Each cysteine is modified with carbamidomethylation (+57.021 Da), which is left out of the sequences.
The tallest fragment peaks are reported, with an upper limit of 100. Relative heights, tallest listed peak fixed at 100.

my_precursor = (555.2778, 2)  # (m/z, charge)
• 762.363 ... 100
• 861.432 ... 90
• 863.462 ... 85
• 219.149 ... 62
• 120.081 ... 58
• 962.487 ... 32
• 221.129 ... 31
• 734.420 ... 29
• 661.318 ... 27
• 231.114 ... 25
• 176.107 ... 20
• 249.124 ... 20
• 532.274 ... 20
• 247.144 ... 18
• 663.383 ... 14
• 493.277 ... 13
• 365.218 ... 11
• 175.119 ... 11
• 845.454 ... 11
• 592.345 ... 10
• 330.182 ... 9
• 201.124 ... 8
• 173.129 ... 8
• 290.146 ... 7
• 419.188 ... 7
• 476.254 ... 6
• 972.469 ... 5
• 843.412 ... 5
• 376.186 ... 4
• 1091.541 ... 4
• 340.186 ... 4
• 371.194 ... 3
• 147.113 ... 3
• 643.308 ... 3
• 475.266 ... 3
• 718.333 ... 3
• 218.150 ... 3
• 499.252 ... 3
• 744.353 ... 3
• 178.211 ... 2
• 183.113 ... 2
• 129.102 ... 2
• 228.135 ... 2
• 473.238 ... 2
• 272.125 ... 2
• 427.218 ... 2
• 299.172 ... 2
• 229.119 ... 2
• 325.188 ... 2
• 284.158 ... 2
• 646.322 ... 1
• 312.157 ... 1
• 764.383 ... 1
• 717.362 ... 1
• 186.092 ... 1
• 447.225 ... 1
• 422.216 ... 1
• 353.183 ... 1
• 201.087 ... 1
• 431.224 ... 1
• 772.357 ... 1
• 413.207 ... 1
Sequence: FTVTELEDR (near certain)
PTMs: none
Monoisotopic mass: 1108.5401 Da
Precursor error: +0.9 ppm
Share of listed intensity explained: 57%
Bond coverage: 8 of 8
Protein match: Uncharacterized protein LOC113498223 (LOC113498223, A0A7E5W0X5)
Fragment matches: y1 +R at 175.12, y2 +D at 290.15, y3 +E at 419.19, y4 +L at 532.27, y5 +E at 661.32, y6 +T at 762.36, y7 +V at 861.43, y7(2+) at 431.22, y8 +T at 962.49, b2 +FT at 249.12, y5-18 at 643.31, y6-18 at 744.35, y7-18(2+) at 422.22, b2-18 at 231.11, b3-18 at 330.18, a2 at 221.13, internal TV-28 at 173.13, internal TV-18 at 183.11, internal TV at 201.12, F immonium at 120.08

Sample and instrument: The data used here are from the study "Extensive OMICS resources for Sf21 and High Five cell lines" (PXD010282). The study's record names Spodoptera frugiperda and Trichoplusia ni. The sample: strain: High Five; material: cells; extract: tryptic peptides, high pH reversed-phase prefractionated; method: MaxQuant Andromeda peak list, HCD FTMS. Enzymatic digestion was performed using trypsin. Fragments with a clear isotope pattern were recalculated as singly charged ions.